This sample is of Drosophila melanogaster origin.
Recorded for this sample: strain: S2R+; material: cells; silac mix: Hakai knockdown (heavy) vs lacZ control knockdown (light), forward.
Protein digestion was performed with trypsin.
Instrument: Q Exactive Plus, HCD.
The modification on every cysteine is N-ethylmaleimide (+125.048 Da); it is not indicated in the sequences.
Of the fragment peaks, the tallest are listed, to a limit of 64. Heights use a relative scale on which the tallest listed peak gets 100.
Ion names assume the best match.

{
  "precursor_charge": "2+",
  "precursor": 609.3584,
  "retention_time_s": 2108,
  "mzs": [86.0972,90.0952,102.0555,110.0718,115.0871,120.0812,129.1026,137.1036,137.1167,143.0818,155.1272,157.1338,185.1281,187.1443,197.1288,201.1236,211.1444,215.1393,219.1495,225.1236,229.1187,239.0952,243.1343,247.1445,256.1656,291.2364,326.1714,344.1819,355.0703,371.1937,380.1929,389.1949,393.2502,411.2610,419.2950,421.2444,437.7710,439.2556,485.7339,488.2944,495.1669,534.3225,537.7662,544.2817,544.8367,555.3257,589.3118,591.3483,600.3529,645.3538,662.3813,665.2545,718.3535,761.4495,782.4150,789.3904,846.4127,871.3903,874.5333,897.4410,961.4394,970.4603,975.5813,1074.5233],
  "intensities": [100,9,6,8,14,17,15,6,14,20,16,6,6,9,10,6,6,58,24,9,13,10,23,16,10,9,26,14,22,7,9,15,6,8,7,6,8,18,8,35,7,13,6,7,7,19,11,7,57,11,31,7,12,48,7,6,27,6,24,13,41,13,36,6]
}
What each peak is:
m/z 155.1272: y1
m/z 291.2364: y2
m/z 419.2950: y3
m/z 534.3225: y4
m/z 662.3813: y5
m/z 761.4495: y6
m/z 874.5333: y7
m/z 437.7710: y7 2+
m/z 975.5813: y8
m/z 488.2944: y8 2+
m/z 544.8367: y9 2+
m/z 243.1343: b2
m/z 344.1819: b3
m/z 137.1167: y1-H2O
m/z 645.3538: y5-NH3
m/z 225.1236: b2-H2O
m/z 326.1714: b3-H2O
m/z 439.2556: b4-H2O
m/z 102.0555: a1
m/z 215.1393: a2
m/z 600.3529: prec-H2O 2+
m/z 86.0972: Imm-L/I
Best match: ELTLVQDQK[Label:13C(6)15N(2)]K[Label:13C(6)15N(2)] (confidence 0.99)
Modifications: a heavy SILAC label on K9 and a heavy SILAC label on K10
Molecular formula: C40[13C]12H92N10[15N]4O18
Mass error: +2.0 ppm
Bond coverage: 9 of 9
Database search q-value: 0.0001
Observed mass: 1216.702 Da
Order not shown by the fragments: none